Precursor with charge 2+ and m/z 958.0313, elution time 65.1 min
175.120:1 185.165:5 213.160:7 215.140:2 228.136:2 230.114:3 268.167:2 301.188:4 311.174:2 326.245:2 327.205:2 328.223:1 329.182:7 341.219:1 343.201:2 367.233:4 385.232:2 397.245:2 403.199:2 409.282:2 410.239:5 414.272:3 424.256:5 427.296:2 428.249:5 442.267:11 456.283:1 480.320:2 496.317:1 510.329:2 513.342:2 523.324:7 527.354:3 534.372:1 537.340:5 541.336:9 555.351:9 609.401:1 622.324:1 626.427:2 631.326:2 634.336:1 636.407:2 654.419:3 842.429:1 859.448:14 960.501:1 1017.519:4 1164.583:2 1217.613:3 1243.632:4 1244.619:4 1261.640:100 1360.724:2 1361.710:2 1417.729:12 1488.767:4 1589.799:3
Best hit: VIITAGVPFGTPGATNMLR
Est. probability: 99%
Other candidates: none
Formula: C86H143N23O24S
Calculated monoisotopic mass: 1914.0397 Da
Intensity explained: 73%
Bond coverage: 12 of 18
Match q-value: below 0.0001
Protein match: Pyruvate kinase (pyk, Q57BD3)
Location: 448-466
Taxon: Brucella abortus
Neutral mass: 1914.048 Da
Interpreted peaks: y1 at 175.120, y5 at 634.336, y8 at 859.448, y9 at 960.501, y10 at 1017.519, y11 at 1164.583, y12 at 1261.640, y12 2+ at 631.326, y14 at 1417.729, y15 at 1488.767, b2 at 213.160, b3 at 326.245, b4 at 427.296, b6 at 555.351, b7 at 654.419, y8-NH3 at 842.429, y12-H2O at 1243.632, y12-NH3 at 1244.619, y12-H2O 2+ at 622.324, b4-H2O at 409.282, b5-H2O at 480.320, b6-H2O at 537.340, b7-H2O at 636.407, a2 at 185.165, a6 at 527.354, a7 at 626.427, internal IT at 215.140, internal AGV at 228.136, internal TAG at 230.114, internal IIT at 328.223, internal TAGV at 329.182, internal ITAG at 343.201, internal PFGT at 403.199

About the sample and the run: The sample analysed here came from Brucella abortus. Recorded for this sample: strain: 104-M; material: cells. Proteins were cut into peptides with trypsin. Note that the instrument was Q Exactive.